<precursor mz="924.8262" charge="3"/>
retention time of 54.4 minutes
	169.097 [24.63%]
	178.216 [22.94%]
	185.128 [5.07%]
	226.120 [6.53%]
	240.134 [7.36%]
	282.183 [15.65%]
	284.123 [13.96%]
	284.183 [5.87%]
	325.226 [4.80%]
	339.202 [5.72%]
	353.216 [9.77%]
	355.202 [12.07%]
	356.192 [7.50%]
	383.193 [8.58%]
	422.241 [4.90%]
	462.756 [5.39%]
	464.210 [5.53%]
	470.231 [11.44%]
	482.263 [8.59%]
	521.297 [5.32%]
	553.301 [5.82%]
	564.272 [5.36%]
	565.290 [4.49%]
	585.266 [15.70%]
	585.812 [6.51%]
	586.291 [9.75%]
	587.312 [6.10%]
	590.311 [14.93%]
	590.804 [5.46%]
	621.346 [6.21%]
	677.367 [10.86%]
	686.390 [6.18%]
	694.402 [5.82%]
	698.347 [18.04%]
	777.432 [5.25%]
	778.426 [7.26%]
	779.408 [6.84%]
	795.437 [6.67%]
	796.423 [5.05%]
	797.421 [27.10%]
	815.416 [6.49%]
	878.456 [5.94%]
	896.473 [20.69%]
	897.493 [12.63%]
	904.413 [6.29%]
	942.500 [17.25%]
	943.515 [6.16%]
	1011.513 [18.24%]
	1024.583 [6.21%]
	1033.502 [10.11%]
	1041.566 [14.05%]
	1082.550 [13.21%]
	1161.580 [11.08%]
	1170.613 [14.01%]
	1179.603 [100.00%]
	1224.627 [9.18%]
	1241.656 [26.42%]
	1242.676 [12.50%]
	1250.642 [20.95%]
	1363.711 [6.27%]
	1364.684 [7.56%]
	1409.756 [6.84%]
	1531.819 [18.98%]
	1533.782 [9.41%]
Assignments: 355.20 (y3 +AHK); 470.23 (y4 +D); 585.27 (y5 +D); 698.35 (y6 +I); 797.42 (y7 +V); 896.47 (y8 +V); 1011.51 (y9 +D); 1082.55 (y10 +A); 1179.60 (y11 +P); 590.31 (y11 2+); 1250.64 (y12 +A); 1363.71 (y13 +L); 1531.82 (y15 +PA); 185.13 (b2 +LA); 356.19 (b4 +GN); 694.40 (b7 +PQL); 795.44 (b8 +T); 942.50 (b9 +F); 1041.57 (b10 +V); 1170.61 (b11 +E); 1241.66 (b12 +A); 1409.76 (b14 +PA); 779.41 (y7-H2O); 878.46 (y8-H2O); 1161.58 (y11-H2O); 564.27 (b6-NH3); 677.37 (b7-NH3); 777.43 (b8-H2O); 1224.63 (b12-NH3); 169.10 (int. AP); 226.12 (int. PQ); 240.13 (int. APA); 282.18 (int. PAL); 284.12 (int. PAD); 339.20 (int. PQL); 353.22 (int. APAL); 383.19 (int. PADV); 482.26 (int. PADVV); 686.39 (int. PQLTFV)
Candidates:
* LAGNPQLTFVEAPALAPADVVIDDAHK [0.99]
Mods: none | Formula: C125H198N32O39 | Error: +2.7 ppm | Matched intensity: 75% | Stretches of unproven order: L1-A2, G3-N4, P5-L7, P13-A14, A25-K27

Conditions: Biological source: Pyropia haitanensis. Digest: trypsin. Tandem mass spectra were obtained on Orbitrap Fusion Lumos by means of HCD fragmentation.